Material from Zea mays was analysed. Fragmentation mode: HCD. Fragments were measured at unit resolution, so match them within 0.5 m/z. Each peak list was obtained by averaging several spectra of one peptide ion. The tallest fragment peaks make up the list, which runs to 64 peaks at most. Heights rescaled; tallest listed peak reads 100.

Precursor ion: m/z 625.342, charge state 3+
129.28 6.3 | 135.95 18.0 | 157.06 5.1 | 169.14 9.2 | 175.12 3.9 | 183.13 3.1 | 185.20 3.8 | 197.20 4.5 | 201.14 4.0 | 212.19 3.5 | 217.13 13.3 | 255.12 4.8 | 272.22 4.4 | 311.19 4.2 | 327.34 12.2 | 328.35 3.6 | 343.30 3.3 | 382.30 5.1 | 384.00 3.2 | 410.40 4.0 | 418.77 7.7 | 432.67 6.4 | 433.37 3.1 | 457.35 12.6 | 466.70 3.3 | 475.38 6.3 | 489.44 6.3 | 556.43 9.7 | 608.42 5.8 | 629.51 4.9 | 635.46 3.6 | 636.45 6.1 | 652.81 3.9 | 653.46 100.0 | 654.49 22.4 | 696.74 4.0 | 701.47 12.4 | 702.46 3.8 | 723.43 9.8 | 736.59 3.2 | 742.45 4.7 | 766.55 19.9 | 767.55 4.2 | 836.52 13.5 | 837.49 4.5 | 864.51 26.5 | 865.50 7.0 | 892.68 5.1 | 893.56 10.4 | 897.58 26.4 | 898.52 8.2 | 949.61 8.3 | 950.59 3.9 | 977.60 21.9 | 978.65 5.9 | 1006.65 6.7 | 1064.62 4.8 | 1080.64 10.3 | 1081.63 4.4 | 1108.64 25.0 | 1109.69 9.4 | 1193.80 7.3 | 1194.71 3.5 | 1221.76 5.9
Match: YRLGPNYLMLPVNAPR
Confidence in the match: 0.99
Other contenders: -
Modifications: none
Elemental formula: C86H136N24O21S
Protein match: Catalase isozyme 3 (CAT3, P18123)
Location: 357-372
Taxon: Zea mays
Order not fixed by the main ion series: Y1-L3, G4-N6
Fragment annotation: 175.12 y1, 217.13 b3²⁺, 272.22 y2, 327.34 y6²⁺, 343.30 y3, 384.00 y7²⁺, 433.37 b3, 457.35 y4, 489.44 b8²⁺, 556.43 y5, 636.45 y6-NH3, 653.46 y6, 654.49 y6 isotope, 701.47 b6, 702.46 b6 isotope, 766.55 y7, 767.55 y7 isotope, 836.52 a7, 864.51 b7, 865.50 b7 isotope, 897.58 y8, 898.52 y8 isotope, 949.61 a8, 977.60 b8, 978.65 b8 isotope, 1080.64 a9, 1108.64 b9, 1109.69 b9 isotope, 1221.76 b10